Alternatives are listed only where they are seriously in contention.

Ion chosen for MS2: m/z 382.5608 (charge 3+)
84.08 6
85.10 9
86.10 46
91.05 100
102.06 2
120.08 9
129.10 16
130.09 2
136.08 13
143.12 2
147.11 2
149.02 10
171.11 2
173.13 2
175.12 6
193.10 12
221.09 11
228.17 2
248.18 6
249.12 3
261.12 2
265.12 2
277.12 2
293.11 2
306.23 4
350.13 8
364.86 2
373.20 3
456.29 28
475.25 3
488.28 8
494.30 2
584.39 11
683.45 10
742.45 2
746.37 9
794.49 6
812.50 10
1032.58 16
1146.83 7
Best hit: IGYEVKPIAR
P(correct): 99%
Alternatives: nothing close
Elemental formula: C53H88N14O14
Calculated monoisotopic mass: 1144.6604 Da
Precursor error: +0.1 ppm
Matched intensity: 51%
Backbone bonds with an ion: 7 of 9
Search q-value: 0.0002
Neutral mass: 1144.661 Da
Ion assignments:
84.08 imm K-NH3
86.10 imm L/I
102.06 imm E
136.08 imm Y
143.12 a2
171.11 b2
175.12 y1
193.10 int GY-CO
221.09 int GY
228.17 int VK
265.12 int YE-CO
293.11 int YE
350.13 int GYE
456.29 y4
488.28 y8++
584.39 y5
683.45 y6
794.49 y7-H2O
812.50 y7
1032.58 y9

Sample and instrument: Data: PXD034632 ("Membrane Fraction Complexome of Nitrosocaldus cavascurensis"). Origin (species): Candidatus Nitrosocaldus cavascurensis. The study investigates the subunit composition of the archaeal ammonia monooxygenase (AMO) complex using blue-native PAGE complexome profiling of membrane protein complexes. This dataset covers the thermophilic ammonia-oxidizing archaeon Nitrosocaldus cavascurensis, grown as a bioreactor batch culture; selected gel bands from one membrane preparation were analysed by mass spectrometry. Recorded for this sample: material: cell membrane fraction; medium: freshwater medium with 1 mM ammonium chloride and 1 mM pyruvate; setting: bioreactor batch culture at 68 °C, pH 7.0; extract: n-dodecyl-beta-D-maltoside solubilized membrane proteins, blue-native PAGE gel bands. Protease: trypsin. The data come from Q Exactive HF. Where isotope peaks gave a fragment's charge, it was converted to its singly charged m/z.